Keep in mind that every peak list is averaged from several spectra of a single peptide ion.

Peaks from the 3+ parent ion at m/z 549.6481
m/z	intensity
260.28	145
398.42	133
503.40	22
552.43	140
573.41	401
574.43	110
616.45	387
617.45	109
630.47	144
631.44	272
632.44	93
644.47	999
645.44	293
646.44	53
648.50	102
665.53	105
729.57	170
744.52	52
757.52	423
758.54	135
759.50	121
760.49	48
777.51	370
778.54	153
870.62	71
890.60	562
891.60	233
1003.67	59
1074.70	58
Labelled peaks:
ion	m/z
y2 +IK	260.28
y5 +QPY	648.50
y6 +E	777.51
y7 +L	890.60
y8 +L	1003.67
y9 +A	1074.70
b5	573.41
b6 +A	644.47
b7 +L	757.52
b8 +L	870.62
y4-NH3	503.40
y5-H2O	630.47
y5-NH3	631.44
a4	398.42
a6	616.45
a7	729.57
b5 M+1	574.43
y5-NH3 M+1	632.44
b6 M+1	645.44
b7 M+1	758.54
y6 M+1	778.54
y7 M+1	891.60
Sequence: RLGVM[Oxidation]ALLEQPYIK (90%)
Chemical formula: C75H127N19O20S
Share of listed intensity explained: 89%
Residues the ladder does not order: R1-M5, Q10-Y12, I13-K14

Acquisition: In terms of species, the sample is from Zea mays. The data were collected using HCD fragmentation. Fragment tolerance: 0.5 m/z.